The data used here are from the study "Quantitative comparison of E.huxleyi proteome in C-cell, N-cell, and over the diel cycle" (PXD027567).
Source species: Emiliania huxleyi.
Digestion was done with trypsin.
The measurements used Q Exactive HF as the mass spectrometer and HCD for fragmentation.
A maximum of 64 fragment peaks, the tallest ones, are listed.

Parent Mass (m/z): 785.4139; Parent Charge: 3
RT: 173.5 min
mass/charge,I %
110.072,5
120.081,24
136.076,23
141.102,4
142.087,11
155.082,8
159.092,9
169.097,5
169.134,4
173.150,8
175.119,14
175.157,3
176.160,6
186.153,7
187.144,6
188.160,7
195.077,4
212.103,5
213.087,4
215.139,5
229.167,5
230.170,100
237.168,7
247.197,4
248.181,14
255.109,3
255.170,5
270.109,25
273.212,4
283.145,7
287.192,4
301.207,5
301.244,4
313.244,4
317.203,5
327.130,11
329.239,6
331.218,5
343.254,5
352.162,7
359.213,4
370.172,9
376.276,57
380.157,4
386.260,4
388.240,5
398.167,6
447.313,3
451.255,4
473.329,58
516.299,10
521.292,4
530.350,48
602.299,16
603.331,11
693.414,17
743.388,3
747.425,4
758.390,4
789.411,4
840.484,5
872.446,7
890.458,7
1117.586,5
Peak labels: imm. F at 120.081, imm. Y at 136.076, PG internal at 155.082, imm. W at 159.092, TL-CO internal at 187.144, NP internal at 212.103, TL internal at 215.139, cleaved tag at 230.170, y2++ at 237.168, PGD internal at 270.109, PGDG internal at 327.130, b1+ at 331.218, y1+ at 376.276, b2+ at 388.240, PGDGA internal at 398.167, y2+ at 473.329, b3+ at 516.299, y3+ at 530.350, b4+ at 603.331, y4+ at 693.414, b5+ at 789.411, y5+ at 840.484, b6-H2O+ at 872.446, b6+ at 890.458, b8+ at 1117.586
Putative IDs:
1. (tmt)-TGQSWTLNPGDGAFYGPK(tmt) 0.99
PTMs: a TMT 6/10/11-plex tag on the N-terminus and a TMT 6/10/11-plex tag on K18
Chemical formula: C102[13C]8H162N24[15N]2O31
Precursor mass error: +3.8 ppm
Matched intensity: 68%
Protein match: threonine--tRNA ligase (EMIHUDRAFT_200290, R1DX20)
Species: Emiliania huxleyi
Measured neutral mass: 2353.220 Da
Residues the ladder does not order: L7-N8, P9-A13